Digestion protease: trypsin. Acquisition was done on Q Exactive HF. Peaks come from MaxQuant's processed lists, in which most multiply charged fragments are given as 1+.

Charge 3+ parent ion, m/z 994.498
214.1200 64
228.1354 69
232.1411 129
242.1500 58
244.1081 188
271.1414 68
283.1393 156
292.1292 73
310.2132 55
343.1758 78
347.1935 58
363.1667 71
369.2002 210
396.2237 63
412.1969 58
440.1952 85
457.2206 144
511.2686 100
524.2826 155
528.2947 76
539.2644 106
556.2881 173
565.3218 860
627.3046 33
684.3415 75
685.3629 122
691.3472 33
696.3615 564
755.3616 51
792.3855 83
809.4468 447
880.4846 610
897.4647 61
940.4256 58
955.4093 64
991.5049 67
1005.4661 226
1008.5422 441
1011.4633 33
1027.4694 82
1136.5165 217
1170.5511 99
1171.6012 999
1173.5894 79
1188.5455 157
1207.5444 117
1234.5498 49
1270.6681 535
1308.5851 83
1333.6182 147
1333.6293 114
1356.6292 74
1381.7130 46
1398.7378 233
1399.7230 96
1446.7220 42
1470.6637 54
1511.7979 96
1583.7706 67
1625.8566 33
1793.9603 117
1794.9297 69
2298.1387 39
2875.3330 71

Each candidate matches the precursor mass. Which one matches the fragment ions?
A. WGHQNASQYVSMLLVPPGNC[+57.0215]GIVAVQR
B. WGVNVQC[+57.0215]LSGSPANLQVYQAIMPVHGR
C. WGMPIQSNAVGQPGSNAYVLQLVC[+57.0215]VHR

WGVNVQC[+57.0215]LSGSPANLQVYQAIMPVHGR (B).

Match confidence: high, 99%
Ion assignments:
214.1200  int VN
228.1354  int VQ
232.1411  y2
242.1500  int LQ
244.1081  b2
271.1414  int GVN
283.1393  int PAN
292.1292  int YQ
343.1758  b3
363.1667  int YQA
369.2002  y3
396.2237  int PANL
440.1952  b4-NH3
457.2206  b4
524.2826  int PANLQ
528.2947  a5
539.2644  b5-NH3
556.2881  b5
565.3218  y5
684.3415  b6
691.3472  y12-NH3(2+)
696.3615  y6
809.4468  y7
880.4846  y8
897.4647  y16(2+)
940.4256  b8-NH3
991.5049  y9-NH3
1008.5422  y9
1027.4694  b9-NH3
1170.5511  b11-H2O
1171.6012  y10
1188.5455  b11
1270.6681  y11
1356.6292  b13
1381.7130  y12-NH3
1398.7378  y12
1470.6637  b14
1511.7979  y13
1583.7706  b15
1625.8566  y14
1793.9603  y16
2298.1387  y21